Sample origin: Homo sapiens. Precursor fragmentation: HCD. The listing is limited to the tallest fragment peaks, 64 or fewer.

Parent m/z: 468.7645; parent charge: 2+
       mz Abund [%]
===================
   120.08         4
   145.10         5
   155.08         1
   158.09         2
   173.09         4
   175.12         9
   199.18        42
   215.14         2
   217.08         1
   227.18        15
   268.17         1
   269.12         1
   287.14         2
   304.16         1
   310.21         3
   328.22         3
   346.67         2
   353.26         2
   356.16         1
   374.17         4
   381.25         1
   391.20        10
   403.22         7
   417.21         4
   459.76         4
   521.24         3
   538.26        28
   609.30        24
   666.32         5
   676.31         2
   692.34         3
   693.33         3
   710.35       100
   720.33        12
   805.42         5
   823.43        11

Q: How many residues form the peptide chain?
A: 8 amino acid residues.

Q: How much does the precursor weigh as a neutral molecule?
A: Computed: 935.514 Da. Method: (m/z − 1.00728) × 2.

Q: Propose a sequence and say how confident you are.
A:
* LLTAFSER | 0.99

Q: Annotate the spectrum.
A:
120.08 → imm. F
145.10 → int. TA-CO
155.08 → int. TA-H2O
158.09 → y1-NH3+
173.09 → int. TA
175.12 → y1+
199.18 → a2+
215.14 → int. LT
217.08 → int. SE
227.18 → b2+
287.14 → y2-NH3+
304.16 → y2+
310.21 → b3-H2O+
328.22 → b3+
346.67 → y6-H2O++
374.17 → y3-NH3+
381.25 → b4-H2O+
391.20 → y3+
403.22 → y7-H2O++
459.76 → prec-H2O++
521.24 → y4-NH3+
538.26 → y4+
609.30 → y5+
692.34 → y6-H2O+
693.33 → y6-NH3+
710.35 → y6+
805.42 → y7-H2O+
823.43 → y7+

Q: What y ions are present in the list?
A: y1, y2, y3, y4, y5, y6 and y7.

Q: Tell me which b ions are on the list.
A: b2 and b3.

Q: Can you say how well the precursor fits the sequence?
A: The deviation from the calculated m/z of 468.7611 is +7.3 ppm.